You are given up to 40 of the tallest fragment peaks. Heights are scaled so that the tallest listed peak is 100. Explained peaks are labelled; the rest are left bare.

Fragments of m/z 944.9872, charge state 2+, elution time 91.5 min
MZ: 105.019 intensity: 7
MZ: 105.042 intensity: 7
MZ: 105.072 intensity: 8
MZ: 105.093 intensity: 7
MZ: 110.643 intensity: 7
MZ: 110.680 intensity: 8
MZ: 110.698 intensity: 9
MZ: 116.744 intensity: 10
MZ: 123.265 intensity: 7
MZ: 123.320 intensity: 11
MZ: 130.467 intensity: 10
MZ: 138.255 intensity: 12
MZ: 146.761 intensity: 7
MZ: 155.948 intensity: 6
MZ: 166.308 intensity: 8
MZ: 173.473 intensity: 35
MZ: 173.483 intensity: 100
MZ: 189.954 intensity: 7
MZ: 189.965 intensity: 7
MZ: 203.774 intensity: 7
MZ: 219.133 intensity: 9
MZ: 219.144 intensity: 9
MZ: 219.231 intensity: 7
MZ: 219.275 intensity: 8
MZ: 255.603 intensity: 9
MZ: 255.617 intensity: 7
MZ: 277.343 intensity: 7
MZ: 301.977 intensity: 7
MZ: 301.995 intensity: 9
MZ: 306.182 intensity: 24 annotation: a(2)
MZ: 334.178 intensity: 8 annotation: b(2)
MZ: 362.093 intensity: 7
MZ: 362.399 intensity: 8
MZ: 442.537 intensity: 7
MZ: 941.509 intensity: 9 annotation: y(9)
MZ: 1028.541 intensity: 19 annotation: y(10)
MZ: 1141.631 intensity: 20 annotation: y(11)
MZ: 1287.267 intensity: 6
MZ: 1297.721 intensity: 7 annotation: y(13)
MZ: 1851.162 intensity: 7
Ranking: {"[+57.0215]-YLEEGVLSPDELAAGLR": "uncertain, 40%", "none of these": "uncertain, 60%"}

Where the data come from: Material from Nitratidesulfovibrio vulgaris str. Hildenborough was analysed. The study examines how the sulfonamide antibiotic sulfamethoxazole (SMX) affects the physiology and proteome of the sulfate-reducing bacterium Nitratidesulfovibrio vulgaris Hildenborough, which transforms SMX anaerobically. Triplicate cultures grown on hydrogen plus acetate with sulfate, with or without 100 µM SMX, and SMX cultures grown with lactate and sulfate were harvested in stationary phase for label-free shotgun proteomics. The protein sample was treated with trypsin for digestion. Measured on Orbitrap Fusion (HCD).